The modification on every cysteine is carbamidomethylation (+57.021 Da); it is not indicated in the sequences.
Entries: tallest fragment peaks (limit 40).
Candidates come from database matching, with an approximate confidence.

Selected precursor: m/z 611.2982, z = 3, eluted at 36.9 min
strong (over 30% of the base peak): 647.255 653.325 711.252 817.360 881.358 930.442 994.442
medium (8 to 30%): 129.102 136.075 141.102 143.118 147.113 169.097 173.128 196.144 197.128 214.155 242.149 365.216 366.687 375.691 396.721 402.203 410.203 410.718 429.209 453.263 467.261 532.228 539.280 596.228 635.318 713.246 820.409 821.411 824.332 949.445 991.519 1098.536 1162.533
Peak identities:
141.102 → int(PA-CO)
169.097 → int(PA)
214.155 → a2
242.149 → b2
375.691 → b7-NH3 2+
410.203 → b4-H2O
410.718 → b8-H2O 2+
429.209 → int(ADKN)
467.261 → b9-H2O 2+
532.228 → y4-CH4SO
539.280 → b5-NH3
596.228 → y4
647.255 → y5-CH4SO
653.325 → b6-NH3
711.252 → y5
817.360 → y7-CH4SO
821.411 → b8-NH3
824.332 → y6
881.358 → y7
930.442 → y8-CH4SO
991.519 → b10-NH3
994.442 → y8
1098.536 → y10-CH4SO
1162.533 → y10
Sequences that fit: {"QLADKNPALGIDCM[Oxidation]NR": 0.90}
Modified residues: oxidation on M14 | Formula: C74H126N24O26S2 | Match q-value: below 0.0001 | Protein: T-complex protein 1 subunit epsilon (100115898, A0A7M7G6V9) | Protein's organism: Nasonia vitripennis | Residues the ladder does not order: Q1-L2, A3-N6, P7-A8, C13-R16

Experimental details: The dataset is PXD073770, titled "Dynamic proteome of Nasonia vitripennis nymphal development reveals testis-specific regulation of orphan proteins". The biological material was derived from Nasonia vitripennis. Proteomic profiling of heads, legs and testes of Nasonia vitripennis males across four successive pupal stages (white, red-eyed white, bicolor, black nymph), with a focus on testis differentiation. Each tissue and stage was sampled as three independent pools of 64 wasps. Proteins were proteolysed with trypsin. Data acquired on Q Exactive HF.